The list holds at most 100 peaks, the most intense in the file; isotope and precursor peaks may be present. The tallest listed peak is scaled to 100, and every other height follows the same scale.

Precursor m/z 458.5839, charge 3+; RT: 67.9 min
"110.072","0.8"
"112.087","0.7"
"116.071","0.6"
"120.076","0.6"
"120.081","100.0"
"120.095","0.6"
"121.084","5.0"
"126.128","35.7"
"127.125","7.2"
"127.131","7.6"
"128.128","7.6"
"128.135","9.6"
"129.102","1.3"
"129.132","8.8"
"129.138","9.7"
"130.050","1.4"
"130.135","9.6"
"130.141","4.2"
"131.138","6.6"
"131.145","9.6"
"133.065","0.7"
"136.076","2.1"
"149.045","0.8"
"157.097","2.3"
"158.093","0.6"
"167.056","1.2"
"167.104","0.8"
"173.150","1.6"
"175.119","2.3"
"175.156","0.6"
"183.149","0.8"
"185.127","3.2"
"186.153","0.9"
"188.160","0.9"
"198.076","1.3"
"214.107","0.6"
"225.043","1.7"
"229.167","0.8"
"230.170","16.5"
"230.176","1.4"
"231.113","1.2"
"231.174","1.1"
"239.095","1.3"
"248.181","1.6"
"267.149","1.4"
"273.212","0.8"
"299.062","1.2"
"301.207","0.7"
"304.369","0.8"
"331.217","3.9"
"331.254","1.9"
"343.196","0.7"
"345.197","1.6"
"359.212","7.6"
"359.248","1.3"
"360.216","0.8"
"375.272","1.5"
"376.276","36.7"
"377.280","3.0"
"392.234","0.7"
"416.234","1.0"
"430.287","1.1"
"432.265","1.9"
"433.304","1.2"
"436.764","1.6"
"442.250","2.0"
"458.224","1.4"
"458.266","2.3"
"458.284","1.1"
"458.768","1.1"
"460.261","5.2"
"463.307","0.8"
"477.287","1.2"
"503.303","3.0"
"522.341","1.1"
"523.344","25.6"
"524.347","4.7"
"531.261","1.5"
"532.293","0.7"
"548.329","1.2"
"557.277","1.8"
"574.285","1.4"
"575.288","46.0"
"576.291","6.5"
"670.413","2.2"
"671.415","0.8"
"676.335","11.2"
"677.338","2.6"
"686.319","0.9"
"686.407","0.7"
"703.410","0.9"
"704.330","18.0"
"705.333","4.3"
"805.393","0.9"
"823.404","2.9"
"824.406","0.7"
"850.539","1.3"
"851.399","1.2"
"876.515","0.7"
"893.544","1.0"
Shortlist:
#1 (+229.16)-ETDEFFK(+229.16), confident
PTMs: a TMT 6/10/11-plex tag on the N-terminus and a TMT 6/10/11-plex tag on K7 | Monoisotopic mass: 1372.7280 Da | Error: +1.3 ppm | Matched intensity: 85% | Cleavages seen: 6 of 6 | Species: Homo sapiens | Neutral mass: 1372.730 Da | Order not fixed by the main ion series: none
Ions assigned:
376.276 y1 +K(+229.16)
523.344 y2 +F
670.413 y3 +F
359.212 b1 +(+229.16)-E
460.261 b2 +T
575.288 b3 +D
704.330 b4 +E
851.399 b5 +F
359.248 y1-NH3
442.250 b2-H2O
557.277 b3-H2O
686.319 b4-H2O
331.217 a1
432.265 a2
676.335 a4
823.404 a5
120.081 imm. F
230.170 whole tag
126.128 tag reporter
127.125 tag reporter
127.131 tag reporter
128.128 tag reporter
128.135 tag reporter
129.132 tag reporter
129.138 tag reporter
130.135 tag reporter
130.141 tag reporter
131.138 tag reporter
131.145 tag reporter
121.084 imm. F iso1
231.174 whole tag iso1
360.216 b1 iso1
377.280 y1 iso1
524.347 y2 iso1
576.291 b3 iso1
671.415 y3 iso1
677.338 a4 iso1
705.333 b4 iso1
824.406 a5 iso1

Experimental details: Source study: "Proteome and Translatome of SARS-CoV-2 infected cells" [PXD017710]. Material from Homo sapiens was analysed. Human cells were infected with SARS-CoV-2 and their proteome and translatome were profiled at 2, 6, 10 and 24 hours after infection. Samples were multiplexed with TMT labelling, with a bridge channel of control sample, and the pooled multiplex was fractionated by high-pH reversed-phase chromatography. Sample details: run type: fraction series; material: cells; fraction: 2. Digestion enzyme: trypsin. The measurements used Q Exactive HF as the mass spectrometer and HCD for fragmentation.